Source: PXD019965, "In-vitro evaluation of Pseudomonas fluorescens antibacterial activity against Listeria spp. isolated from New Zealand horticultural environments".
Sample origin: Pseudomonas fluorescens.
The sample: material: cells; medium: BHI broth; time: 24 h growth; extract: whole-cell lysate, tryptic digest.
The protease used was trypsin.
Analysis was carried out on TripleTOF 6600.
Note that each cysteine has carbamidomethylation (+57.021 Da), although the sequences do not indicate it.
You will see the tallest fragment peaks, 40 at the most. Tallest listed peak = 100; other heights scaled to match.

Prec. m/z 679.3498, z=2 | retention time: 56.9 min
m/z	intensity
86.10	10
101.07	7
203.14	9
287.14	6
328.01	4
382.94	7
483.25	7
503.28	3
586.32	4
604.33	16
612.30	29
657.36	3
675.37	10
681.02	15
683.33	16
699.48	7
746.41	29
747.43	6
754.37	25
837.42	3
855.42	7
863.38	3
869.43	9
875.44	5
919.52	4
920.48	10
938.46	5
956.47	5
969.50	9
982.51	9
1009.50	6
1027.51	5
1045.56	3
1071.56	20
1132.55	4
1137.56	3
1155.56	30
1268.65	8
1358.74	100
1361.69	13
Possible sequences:
1. SAQPVEAATTAQLA (prob. 0.99)
PTMs: none
Chemical formula: C57H96N16O22
Monoisotopic mass: 1356.6885 Da
Precursor mass error: -2.5 ppm
Species: Pseudomonas fluorescens
Peak identities: 1155.56 b12; 612.30 b6; 746.41 y8; 754.37 b8; 1071.56 y11; 604.33 y6; 683.33 b7; 675.37 y7; 86.10 imm L/I; 203.14 y2; 1268.65 b13; 855.42 b9; 483.25 b5; 101.07 imm Q; 1009.50 b11-H2O; 287.14 b3; 875.44 y9; 956.47 b10; 938.46 b10-H2O; 1027.51 b11; 586.32 y6-H2O; 1137.56 b12-H2O; 657.36 y7-H2O; 503.28 y5